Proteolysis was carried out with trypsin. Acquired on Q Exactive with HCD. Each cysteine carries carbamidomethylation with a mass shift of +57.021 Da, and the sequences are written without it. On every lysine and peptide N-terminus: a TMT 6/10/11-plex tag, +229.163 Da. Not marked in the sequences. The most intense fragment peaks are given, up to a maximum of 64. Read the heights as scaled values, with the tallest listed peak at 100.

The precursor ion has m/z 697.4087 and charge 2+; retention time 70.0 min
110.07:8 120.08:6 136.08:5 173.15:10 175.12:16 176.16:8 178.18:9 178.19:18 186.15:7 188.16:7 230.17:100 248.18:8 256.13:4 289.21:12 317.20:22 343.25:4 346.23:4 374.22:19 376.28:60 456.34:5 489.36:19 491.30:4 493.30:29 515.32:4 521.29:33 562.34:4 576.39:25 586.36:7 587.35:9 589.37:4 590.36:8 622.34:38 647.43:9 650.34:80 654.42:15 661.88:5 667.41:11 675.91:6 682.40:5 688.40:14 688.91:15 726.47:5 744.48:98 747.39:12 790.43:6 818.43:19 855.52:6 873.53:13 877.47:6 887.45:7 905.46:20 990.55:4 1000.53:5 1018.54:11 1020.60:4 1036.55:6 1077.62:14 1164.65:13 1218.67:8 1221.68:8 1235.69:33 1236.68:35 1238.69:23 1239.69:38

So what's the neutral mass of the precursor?
Take the m/z, subtract 1.00728, multiply what remains by 2, and you get 1392.803 Da.

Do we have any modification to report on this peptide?
None to report.

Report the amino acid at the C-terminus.
Lysine, symbol K.

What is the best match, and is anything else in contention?
SGFEPASLK (99%)

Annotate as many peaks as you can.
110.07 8 none
120.08 6 imm(F)
136.08 5 none
173.15 10 none
175.12 16 none
176.16 8 none
178.18 9 none
178.19 18 none
186.15 7 none
188.16 7 none
230.17 100 tag ion
248.18 8 none
256.13 4 internal PAS
289.21 12 a1
317.20 22 b1
343.25 4 none
346.23 4 a2
374.22 19 b2
376.28 60 y1
456.34 5 none
489.36 19 y2
491.30 4 none
493.30 29 a3
515.32 4 none
521.29 33 b3
562.34 4 none
576.39 25 y3
586.36 7 none
587.35 9 none
589.37 4 none
590.36 8 none
622.34 38 a4
647.43 9 y4
650.34 80 b4
654.42 15 none
661.88 5 none
667.41 11 none
675.91 6 none
682.40 5 none
688.40 14 precursor-18^2
688.91 15 precursor-18^2 13C
726.47 5 y5-18
744.48 98 y5
747.39 12 b5
790.43 6 a6
818.43 19 b6
855.52 6 y6-18
873.53 13 y6
877.47 6 a7
887.45 7 b7-18
905.46 20 b7
990.55 4 a8
1000.53 5 b8-18
1018.54 11 b8
1020.60 4 y7
1036.55 6 none
1077.62 14 y8
1164.65 13 none
1218.67 8 none
1221.68 8 none
1235.69 33 none
1236.68 35 none
1238.69 23 none
1239.69 38 none

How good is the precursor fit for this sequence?
Since the calculated m/z is 697.4082, the error works out to +0.7 ppm.